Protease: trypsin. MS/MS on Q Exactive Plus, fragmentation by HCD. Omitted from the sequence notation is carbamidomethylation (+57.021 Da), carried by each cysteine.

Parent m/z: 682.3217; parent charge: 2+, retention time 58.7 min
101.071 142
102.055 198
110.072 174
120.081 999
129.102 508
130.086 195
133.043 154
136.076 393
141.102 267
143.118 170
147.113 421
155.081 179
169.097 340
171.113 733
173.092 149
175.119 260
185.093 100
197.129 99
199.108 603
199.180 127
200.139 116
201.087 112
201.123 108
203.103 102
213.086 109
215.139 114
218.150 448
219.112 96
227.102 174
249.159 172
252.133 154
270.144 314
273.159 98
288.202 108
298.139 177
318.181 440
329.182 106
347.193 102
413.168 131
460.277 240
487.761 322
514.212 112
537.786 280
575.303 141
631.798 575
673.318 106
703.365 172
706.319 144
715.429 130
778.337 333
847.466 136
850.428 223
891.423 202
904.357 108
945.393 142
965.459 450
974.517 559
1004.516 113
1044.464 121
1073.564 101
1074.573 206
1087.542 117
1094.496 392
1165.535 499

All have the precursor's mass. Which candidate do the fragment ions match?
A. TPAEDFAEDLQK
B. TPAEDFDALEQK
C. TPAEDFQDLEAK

Option C. Count the b and y ions that match: 10 for A, 10 for B and 15 for C.

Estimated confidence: confident, 99%
Identified fragments: 101.071 -> immonium Q, 102.055 -> immonium E, 120.081 -> immonium F, 129.102 -> y1-H2O, 130.086 -> y1-NH3, 141.102 -> internal PA-CO, 147.113 -> y1, 169.097 -> internal PA, 171.113 -> a2, 173.092 -> internal AE-CO, 199.108 -> b2, 200.139 -> y2-H2O, 201.087 -> internal AE, 201.123 -> y2-NH3, 218.150 -> y2, 252.133 -> b3-H2O, 270.144 -> b3, 298.139 -> internal PAE, 329.182 -> y3-H2O, 347.193 -> y3, 413.168 -> internal PAED, 460.277 -> y4, 514.212 -> b5, 575.303 -> y5, 631.798 -> y11++, 673.318 -> p-H2O++, 703.365 -> y6, 850.428 -> y7, 904.357 -> b8, 965.459 -> y8, 1094.496 -> y9, 1165.535 -> y10